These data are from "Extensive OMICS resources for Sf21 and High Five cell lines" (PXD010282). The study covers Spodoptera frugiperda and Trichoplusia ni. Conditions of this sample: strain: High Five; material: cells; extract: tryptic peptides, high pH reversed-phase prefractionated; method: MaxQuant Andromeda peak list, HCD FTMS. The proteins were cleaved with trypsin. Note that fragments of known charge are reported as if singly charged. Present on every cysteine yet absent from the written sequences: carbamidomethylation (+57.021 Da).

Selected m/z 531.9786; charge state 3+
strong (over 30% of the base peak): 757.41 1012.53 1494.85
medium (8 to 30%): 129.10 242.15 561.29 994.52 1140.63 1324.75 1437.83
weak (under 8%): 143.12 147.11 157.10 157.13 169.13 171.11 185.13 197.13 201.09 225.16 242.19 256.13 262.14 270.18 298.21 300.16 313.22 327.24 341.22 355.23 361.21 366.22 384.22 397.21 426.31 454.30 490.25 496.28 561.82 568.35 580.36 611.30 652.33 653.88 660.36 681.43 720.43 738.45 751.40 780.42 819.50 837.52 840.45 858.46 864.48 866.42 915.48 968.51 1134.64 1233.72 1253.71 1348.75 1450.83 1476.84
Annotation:
| m/z | ion |
|---|---|
| 147.11 | y1 |
| 262.14 | y2 |
| 361.21 | y3 |
| 490.25 | y4 |
| 561.29 | y5 |
| 660.36 | y6 |
| 757.41 | y7 |
| 858.46 | y8 |
| 915.48 | y9 |
| 1012.53 | y10 |
| 1140.63 | y11 |
| 1253.71 | y12 |
| 1324.75 | y13 |
| 1437.83 | y14 |
| 1494.85 | y15 |
| 157.10 | b2 |
| 270.18 | b3 |
| 341.22 | b4 |
| 454.30 | b5 |
| 837.52 | b9 |
| 1233.72 | b13 |
| 840.45 | y8-18 |
| 994.52 | y10-18 |
| 561.82 | y11-18(2+) |
| 653.88 | y13-18(2+) |
| 1476.84 | y15-18 |
| 819.50 | b9-18 |
| 129.10 | a2 |
| 242.19 | a3 |
| 313.22 | a4 |
| 426.31 | a5 |
| 143.12 | int. GL-28 |
| 157.13 | int. LA-28 |
| 169.13 | int. PV-28 |
| 171.11 | int. GL |
| 185.13 | int. LA |
| 197.13 | int. PV |
| 201.09 | int. AE |
| 242.15 | int. GLA |
| 256.13 | int. PGT |
| 298.21 | int. LAI |
| 300.16 | int. VAE |
| 355.23 | int. GLAI |
| 384.22 | int. KPGT |
| 397.21 | int. PVAE |
| 496.28 | int. PVAEV |
| 611.30 | int. PVAEVD |
Call: VGLAIKPGTPVAEVDK (confidence 0.99)
Modified residues: none
Elemental formula: C72H124N18O22
Monoisotopic mass: 1592.9138 Da
Cleavages seen: 15 of 15
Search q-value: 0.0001
From protein: Ribulose-phosphate 3-epimerase (LOC113500441, A0A7E5W8R5)
Observed mass: 1592.914 Da